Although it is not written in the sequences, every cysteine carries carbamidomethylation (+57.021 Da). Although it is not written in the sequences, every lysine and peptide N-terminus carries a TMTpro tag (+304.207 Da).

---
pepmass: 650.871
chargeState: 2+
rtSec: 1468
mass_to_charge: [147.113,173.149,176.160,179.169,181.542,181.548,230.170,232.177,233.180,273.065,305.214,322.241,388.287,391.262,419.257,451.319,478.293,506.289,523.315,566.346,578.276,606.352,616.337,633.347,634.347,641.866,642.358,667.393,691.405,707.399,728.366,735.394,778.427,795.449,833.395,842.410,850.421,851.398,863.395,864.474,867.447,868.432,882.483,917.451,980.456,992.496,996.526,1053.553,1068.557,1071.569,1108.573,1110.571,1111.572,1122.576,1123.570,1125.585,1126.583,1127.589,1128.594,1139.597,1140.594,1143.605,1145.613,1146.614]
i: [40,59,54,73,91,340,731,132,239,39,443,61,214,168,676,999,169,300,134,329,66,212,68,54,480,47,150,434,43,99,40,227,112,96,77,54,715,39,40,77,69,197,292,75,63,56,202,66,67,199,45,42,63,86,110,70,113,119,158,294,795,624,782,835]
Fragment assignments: y1 +K = 451.319 | y5 = 795.449 | y6 +S = 882.483 | b1 +N = 419.257 | b2 +S = 506.289 | b6 = 850.421 | y5-NH3 = 778.427 | y6-H2O = 864.474 | b6-NH3 = 833.395 | a1 = 391.262 | a2 = 478.293 | precursor-H2O++ = 641.866 | precursor-NH3++ = 642.358 | intact tag = 305.214
Top hit: NSGTGEK [55%]; else something else [45%]
Observed mass: 1299.727 Da

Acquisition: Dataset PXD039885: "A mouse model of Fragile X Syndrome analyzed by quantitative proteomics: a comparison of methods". This one is from Mus musculus. The study compares seven quantitative proteomics strategies (label-free DDA, BoxCar, DIA, and several TMTpro methods including MS2, SPS-MS3, real-time search and complementary ion quantification) on cerebellum from wild type and Fmr1 knockout mice, a model of Fragile X Syndrome. Four biological replicates per genotype, each pooled from three mice, were prepared. In TMT runs all samples of both genotypes are multiplexed in one run. Experimental condition: material: cerebellum; tmt mix: wild type and Fmr1 knockout. Proteins were cut into peptides with trypsin. The instrument was Orbitrap Eclipse, and the fragmentation method was HCD.